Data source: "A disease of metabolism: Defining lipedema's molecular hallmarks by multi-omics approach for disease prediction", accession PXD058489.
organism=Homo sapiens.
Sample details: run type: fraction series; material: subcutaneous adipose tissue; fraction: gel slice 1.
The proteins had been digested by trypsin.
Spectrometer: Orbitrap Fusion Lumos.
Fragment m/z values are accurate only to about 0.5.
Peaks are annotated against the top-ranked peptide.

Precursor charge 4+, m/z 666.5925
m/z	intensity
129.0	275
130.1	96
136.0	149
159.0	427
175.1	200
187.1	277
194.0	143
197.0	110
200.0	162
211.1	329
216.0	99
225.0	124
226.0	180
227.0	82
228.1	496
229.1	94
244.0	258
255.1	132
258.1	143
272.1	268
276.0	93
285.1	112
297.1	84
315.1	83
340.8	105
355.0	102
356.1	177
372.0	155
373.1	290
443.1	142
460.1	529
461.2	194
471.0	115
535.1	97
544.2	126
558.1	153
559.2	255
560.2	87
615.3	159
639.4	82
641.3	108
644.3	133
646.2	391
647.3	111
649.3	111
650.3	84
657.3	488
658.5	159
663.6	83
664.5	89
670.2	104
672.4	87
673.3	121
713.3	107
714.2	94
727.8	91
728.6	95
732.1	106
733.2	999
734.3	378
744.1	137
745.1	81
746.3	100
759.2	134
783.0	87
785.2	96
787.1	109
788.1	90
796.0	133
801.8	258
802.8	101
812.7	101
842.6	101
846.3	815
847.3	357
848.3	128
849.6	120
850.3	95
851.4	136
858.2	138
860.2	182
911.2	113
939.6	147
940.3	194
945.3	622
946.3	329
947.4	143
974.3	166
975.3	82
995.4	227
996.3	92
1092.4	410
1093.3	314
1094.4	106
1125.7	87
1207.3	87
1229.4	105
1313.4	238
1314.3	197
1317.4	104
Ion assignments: 733.2 (y7), 846.3 (y8), 945.3 (y9), 460.1 (y4), 228.1 (b2), 657.3 (b6), 1092.4 (y10), 646.2 (y6), 734.3 (y7 13C), 847.3 (y8 13C), 946.3 (y9 13C), 211.1 (b2-17), 1093.3 (y10 13C), 373.1 (y3), 559.2 (y5), 175.1 (y1), 461.2 (y4 13C), 356.1 (y3-17), 200.0 (a2), 136.0 (imm Y), 258.1 (y2-18), 443.1 (y4-17), 858.2 (y16(2+)), 744.1 (y14(2+)), 647.3 (y6 13C), 1229.4 (y11), 785.2 (b7), 276.0 (y2), 560.2 (y5 13C), 1125.7 (y20(2+)), 297.1 (b3-18), 315.1 (b3)
Candidates, best first:
1. VQSVDKQYNDGLSHFVISSVSPTR [confident, 99%]
Modified residues: none; Molecular formula: C116H183N33O39; Error: +2.2 ppm; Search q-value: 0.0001; From protein: Laminin subunit alpha-4 (LAMA4, Q16363); Position in protein: 1300-1323; Precursor neutral mass: 2662.341 Da; Order taken from the database: V1-Q2, D5-K6, N9-D10, G11-S13